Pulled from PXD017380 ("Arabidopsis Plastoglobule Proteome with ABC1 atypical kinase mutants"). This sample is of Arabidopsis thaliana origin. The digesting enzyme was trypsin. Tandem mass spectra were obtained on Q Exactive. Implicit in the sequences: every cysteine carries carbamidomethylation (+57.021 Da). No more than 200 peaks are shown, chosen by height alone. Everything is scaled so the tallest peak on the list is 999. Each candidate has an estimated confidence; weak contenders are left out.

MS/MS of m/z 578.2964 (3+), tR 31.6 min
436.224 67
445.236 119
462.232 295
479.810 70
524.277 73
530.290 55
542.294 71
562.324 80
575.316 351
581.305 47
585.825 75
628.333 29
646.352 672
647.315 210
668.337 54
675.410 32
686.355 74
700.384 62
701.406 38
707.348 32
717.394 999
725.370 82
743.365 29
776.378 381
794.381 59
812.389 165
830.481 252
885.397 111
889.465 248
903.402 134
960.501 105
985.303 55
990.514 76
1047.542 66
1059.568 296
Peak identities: y4 (462.232), y5 (575.316), y6 (646.352), y7 (717.394), y8 (830.481), y9 (990.514), y10 (1047.542), b6 (542.294), b8 (686.355), b9 (743.365), b10 (903.402), y6-H2O (628.333), y17-NH3(2+) (794.381), b6-H2O (524.277), b7-H2O (581.305), b8-H2O (668.337), b9-H2O (725.370), b10-H2O (885.397)
Best hit: QAVTAAGSGCIAALSAER - 90%
PTMs: only the fixed ones
Monoisotopic mass: 1731.8574 Da
Precursor error: +5.8 ppm